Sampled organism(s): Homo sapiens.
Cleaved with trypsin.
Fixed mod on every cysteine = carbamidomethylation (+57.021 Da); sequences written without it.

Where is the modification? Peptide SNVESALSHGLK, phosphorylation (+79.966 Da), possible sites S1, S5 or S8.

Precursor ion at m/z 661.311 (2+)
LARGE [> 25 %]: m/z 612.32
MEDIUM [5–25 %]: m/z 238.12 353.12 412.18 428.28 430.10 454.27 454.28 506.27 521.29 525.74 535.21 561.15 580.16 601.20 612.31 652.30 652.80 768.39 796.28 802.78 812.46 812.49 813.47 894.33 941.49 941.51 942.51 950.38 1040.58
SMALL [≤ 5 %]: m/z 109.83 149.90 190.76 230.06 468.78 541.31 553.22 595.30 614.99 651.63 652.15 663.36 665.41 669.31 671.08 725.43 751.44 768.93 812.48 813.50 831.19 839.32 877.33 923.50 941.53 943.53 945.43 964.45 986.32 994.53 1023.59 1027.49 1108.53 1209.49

Evidence: y8 at 812.46, y9 at 941.51 and y10 at 1040.58. Fits S1. Does not fit S5. y8 at 812.46, y9 at 941.51 and y10 at 1040.58 will fit S1 but will not fit S8. The site is S1: S[Phospho]NVESALSHGLK.

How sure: high
Identified fragments:
- a3, 353.12
- b4-H3PO4, 412.18
- y4, 454.28
- y5, 541.31
- b5-NH3, 580.16
- prec-H3PO4++, 612.32
- prec-H2O++, 652.30
- prec-NH3++, 652.80
- y7, 725.43
- y8, 812.46
- y9-H2O, 923.50
- y9, 941.51
- y9 isotope, 942.51
- b10-H3PO4, 964.45
- y10, 1040.58